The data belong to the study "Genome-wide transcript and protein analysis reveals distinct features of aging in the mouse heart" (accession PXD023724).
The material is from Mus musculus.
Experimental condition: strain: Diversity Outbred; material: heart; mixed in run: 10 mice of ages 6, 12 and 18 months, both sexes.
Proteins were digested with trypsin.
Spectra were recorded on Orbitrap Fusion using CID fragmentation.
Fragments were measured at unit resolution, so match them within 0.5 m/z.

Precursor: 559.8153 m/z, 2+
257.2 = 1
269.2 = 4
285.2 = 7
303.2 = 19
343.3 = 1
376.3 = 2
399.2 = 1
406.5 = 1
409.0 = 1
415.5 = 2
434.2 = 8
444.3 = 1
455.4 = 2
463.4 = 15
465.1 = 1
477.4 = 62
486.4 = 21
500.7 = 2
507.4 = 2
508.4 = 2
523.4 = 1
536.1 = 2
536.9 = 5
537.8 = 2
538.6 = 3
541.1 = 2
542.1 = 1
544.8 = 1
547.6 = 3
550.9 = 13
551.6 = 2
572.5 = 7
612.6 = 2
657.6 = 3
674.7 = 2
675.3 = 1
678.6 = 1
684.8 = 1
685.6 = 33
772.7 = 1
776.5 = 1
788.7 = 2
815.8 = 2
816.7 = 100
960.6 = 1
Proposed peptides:
1. [TMT6plex]-LTGAIMHF, 99%
Mods: a TMT 6/10/11-plex tag on the N-terminus; Chemical formula: C49[13C]4H84N11[15N]O12S; Protein match: Myosin-7 (Myh7, Q91Z83); Species: Mus musculus; Precursor neutral mass: 1117.616 Da; Termini: one end was not made by the enzyme; Stretches of unproven order: L1-A4
Peak identities: [(303.2, "y2"), (434.2, "y3"), (547.6, "y4"), (572.5, "b4"), (685.6, "b5"), (816.7, "b6"), (477.4, "b7^2"), (285.2, "y2-H2O"), (788.7, "a6"), (550.9, "precursor-H2O^2")]